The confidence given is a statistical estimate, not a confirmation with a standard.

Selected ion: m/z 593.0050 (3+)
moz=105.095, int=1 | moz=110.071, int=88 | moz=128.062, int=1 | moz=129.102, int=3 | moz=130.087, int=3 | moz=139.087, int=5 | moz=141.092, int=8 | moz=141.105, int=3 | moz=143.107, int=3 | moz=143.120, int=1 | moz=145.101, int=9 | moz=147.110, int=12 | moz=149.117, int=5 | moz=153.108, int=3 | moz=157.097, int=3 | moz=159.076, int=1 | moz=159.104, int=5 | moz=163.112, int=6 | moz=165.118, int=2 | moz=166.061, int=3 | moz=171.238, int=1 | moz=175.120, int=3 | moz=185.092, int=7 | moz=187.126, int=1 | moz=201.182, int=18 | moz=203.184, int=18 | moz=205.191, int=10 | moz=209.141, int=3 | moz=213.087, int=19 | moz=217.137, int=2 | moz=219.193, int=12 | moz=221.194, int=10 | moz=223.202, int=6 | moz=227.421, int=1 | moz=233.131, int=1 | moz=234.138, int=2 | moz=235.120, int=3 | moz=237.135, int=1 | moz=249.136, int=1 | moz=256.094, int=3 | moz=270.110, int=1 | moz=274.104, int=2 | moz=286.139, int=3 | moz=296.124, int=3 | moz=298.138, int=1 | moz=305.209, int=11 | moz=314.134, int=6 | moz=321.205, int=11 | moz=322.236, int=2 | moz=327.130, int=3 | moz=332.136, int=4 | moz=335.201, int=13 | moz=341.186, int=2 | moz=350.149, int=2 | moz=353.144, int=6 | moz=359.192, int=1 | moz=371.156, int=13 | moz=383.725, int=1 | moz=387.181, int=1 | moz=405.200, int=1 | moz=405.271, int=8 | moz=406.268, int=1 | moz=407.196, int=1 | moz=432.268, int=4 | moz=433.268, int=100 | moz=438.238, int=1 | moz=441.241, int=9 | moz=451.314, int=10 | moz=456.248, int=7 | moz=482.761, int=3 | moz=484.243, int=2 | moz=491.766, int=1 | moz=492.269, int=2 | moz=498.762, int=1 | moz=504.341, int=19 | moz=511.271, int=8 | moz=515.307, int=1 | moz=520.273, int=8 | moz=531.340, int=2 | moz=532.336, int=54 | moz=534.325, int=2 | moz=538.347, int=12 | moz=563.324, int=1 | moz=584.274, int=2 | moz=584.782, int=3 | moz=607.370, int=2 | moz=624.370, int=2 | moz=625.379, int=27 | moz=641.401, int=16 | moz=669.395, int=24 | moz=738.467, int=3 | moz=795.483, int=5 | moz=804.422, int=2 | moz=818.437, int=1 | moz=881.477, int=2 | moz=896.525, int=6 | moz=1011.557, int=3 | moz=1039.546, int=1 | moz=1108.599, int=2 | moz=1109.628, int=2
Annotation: 451.314 -> y1 +K[+304.2054], 538.347 -> y2 +S, 625.379 -> y3 +S, 738.467 -> y4 +I, 795.483 -> y5 +G, 896.525 -> y6 +T, 1011.557 -> y7 +D, 1108.599 -> y8 +P, 433.268 -> b1 +[+304.2054]-Q, 532.336 -> b2 +V, 669.395 -> b3 +H, 335.201 -> b3²⁺, 383.725 -> b4²⁺ +P, 881.477 -> b5 +D, 441.241 -> b5²⁺, 491.766 -> b6²⁺ +T, 1039.546 -> b7 +G, 520.273 -> b7²⁺, 607.370 -> y3-H2O, 515.307 -> b2-NH3, 482.761 -> b6-H2O²⁺, 511.271 -> b7-H2O²⁺, 405.271 -> a1, 504.341 -> a2, 641.401 -> a3, 159.076 -> TG internal, 185.092 -> PD-CO internal, 213.087 -> PD internal, 237.135 -> VH internal, 256.094 -> DTG-H2O internal, 274.104 -> DTG internal, 296.124 -> PDT-H2O internal, 314.134 -> PDT internal, 359.192 -> TGIS internal, 371.156 -> PDTG internal, 110.071 -> H immonium, 305.209 -> tag ion, 492.269 -> b6²⁺+i
Best match: [+304.2054]-QVHPDTGISSK[+304.2054] (firm)
Elemental formula: C63[13C]14H129N21[15N]2O24 | Calculated mass: 1775.9991 Da | Precursor mass error: -3.3 ppm | Explained intensity: 67% | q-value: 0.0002 | Stretches of unproven order: none

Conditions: This one is from Capra hircus. Recorded for this sample: strain: Anhui white goat; material: ovary; itraq mix: prepubertal and pubertal ovaries. Digestion of the proteins employed trypsin. Measurements were performed with Q Exactive HF as the instrument.